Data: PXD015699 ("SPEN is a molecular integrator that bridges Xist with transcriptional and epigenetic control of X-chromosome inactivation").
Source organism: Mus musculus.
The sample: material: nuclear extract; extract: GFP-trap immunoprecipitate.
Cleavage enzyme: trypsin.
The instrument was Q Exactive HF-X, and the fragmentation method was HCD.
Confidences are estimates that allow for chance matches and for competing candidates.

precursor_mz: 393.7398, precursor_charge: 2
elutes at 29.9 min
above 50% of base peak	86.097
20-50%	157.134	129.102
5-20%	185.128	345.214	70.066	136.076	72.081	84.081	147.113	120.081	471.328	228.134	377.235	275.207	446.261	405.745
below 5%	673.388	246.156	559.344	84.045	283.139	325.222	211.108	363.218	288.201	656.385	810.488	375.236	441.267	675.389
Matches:
1) LNITPTK (confidence 98%)
Chemical formula: C35H63N9O11 | Intensity explained: 59% | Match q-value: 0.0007 | Source protein: Transcription elongation factor SPT6 (Supt6h, Q62383) | Position in protein: 616-622 | Order not fixed by the main ion series: P5-T6
Labelled peaks: immonium P at 70.066, immonium K-NH3 at 84.081, immonium L/I at 86.097, y1-H2O at 129.102, y1 at 147.113, b2-NH3 at 211.108, b2 at 228.134, y3 at 345.214, y4 at 446.261, y5 at 559.344, y6 at 673.388